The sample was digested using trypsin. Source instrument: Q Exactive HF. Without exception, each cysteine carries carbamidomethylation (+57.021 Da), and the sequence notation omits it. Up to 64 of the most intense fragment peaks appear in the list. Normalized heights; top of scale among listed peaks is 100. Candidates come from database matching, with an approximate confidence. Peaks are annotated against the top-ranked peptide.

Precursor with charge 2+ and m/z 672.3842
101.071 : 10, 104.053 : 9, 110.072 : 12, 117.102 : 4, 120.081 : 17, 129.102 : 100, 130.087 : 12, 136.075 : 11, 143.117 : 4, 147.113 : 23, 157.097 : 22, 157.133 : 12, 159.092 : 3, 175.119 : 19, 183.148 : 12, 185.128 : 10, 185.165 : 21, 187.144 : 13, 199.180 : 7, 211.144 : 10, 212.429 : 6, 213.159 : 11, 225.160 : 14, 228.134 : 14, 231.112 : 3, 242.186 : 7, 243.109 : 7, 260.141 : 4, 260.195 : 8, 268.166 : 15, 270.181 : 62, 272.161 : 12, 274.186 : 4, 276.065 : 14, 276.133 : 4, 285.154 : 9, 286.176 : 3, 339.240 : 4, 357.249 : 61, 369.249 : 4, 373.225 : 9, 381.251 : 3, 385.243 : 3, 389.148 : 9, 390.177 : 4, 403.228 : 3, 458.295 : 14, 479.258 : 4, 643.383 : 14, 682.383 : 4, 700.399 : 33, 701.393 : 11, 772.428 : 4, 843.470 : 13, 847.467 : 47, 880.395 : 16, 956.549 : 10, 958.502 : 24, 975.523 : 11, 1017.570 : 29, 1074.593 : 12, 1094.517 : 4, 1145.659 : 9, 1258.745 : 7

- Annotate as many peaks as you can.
  101.071	Q immonium
120.081	F immonium
129.102	a2
130.087	y1-17
147.113	y1
157.097	b2
183.148	internal-PL-28
185.165	internal-VI-28
211.144	internal-PL
213.159	internal-VI
228.134	internal-VQ
242.186	a3
243.109	internal-GGQ
260.195	y2
270.181	b3
276.133	internal-QF
339.240	y3-18
357.249	y3
369.249	b4
390.177	internal-QFGG
458.295	y4
479.258	y9-18(2+)
643.383	y6
682.383	y7-18
700.399	y7
701.393	b7
847.467	y8
958.502	y9-17
975.523	y9
1074.593	y10

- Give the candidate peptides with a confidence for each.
  GVIVQFGGQTPLK (prob. 90%)
Looks chimeric with: CDIIAEGVVAAAR [z=2] - y1 175.119, b2 276.065, b3 389.148, y8 772.428, y9 843.470, y10 956.549